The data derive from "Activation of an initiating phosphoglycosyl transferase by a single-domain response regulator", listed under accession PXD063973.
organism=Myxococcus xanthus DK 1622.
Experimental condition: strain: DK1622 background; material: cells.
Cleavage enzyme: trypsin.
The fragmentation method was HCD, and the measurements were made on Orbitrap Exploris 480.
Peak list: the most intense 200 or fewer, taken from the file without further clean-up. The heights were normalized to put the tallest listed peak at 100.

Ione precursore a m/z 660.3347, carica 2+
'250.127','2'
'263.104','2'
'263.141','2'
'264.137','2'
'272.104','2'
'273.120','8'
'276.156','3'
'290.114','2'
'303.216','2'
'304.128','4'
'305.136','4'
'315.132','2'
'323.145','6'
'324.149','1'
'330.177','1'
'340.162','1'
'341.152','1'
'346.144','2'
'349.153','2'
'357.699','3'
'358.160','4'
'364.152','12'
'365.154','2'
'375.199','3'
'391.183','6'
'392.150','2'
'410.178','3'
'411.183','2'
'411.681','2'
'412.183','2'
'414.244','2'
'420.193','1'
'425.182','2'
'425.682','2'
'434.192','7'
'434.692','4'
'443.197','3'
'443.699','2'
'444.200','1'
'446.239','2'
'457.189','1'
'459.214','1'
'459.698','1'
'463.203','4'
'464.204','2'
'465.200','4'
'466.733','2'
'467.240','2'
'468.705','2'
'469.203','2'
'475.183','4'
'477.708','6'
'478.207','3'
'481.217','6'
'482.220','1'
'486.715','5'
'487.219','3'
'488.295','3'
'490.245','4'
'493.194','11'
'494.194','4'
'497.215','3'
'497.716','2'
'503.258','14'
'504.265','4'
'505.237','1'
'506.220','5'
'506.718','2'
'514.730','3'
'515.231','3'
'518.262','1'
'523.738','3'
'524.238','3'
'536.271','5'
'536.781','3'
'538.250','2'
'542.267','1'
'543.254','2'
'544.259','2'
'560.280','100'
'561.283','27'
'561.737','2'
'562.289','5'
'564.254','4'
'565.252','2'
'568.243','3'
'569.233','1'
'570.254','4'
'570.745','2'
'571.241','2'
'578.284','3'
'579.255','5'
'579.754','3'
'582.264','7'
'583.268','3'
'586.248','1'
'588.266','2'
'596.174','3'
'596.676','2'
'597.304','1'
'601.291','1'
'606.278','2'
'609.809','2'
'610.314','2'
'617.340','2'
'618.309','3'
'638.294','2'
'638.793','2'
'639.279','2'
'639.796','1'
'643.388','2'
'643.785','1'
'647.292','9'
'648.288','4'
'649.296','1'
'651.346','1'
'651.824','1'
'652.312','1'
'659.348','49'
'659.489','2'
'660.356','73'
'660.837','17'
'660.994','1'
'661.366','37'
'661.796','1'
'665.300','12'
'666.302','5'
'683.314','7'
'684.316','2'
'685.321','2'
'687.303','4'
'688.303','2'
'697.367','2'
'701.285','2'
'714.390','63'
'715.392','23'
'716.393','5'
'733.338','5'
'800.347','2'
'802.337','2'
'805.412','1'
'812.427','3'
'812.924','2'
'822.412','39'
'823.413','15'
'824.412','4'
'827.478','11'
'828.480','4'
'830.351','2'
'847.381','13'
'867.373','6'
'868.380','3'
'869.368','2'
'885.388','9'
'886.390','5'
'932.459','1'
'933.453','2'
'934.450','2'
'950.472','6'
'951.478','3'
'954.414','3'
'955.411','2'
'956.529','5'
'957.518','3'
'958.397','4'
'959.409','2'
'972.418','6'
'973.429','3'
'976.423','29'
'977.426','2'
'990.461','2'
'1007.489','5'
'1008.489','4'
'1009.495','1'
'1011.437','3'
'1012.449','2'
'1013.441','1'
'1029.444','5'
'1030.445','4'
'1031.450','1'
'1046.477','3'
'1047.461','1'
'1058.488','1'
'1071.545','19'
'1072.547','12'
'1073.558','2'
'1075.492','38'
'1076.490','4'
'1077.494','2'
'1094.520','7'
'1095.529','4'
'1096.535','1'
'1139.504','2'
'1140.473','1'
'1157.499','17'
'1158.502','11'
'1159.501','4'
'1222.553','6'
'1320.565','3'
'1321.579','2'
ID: TFDELPENAKR 99%
Mods: none
Precursor mass error: +2.4 ppm
Matched intensity: 20%
Bond coverage: 8 of 10
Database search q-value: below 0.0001
Protein: Adenylosuccinate synthetase (purA, Q1D936)
Explained peaks:
714.390  y6
715.392  y6 iso1
1071.545  y9
1072.547  y9 iso1
364.152  b3
493.194  b4
827.478  y7
956.529  y8
536.271  y9 2+
716.393  y6 iso2
358.160  internal-DEL
494.194  b4 iso1
828.480  y7 iso1
465.200  a4
475.183  b4-H2O
488.295  y4
357.699  y6 2+
578.284  a5
606.278  b5
1073.558  y9 iso2
365.154  b3 iso1
610.314  y10 2+ iso1
346.144  b3-H2O
697.367  y6-NH3
617.340  y5
609.809  y10 2+
588.266  b5-H2O
414.244  y7 2+
315.132  internal-ENA
412.183  internal-PENA
303.216  y2
601.291  y10-NH3 2+
651.824  prec-NH3 2+
Probable co-eluting peptide: VFVENDQVDEK/2 at m/z 661.32, with y2 276.156, y3 391.183, y5 618.309, y6 733.338, y7 847.381, y8 976.423, b9 1046.477, y9 1075.492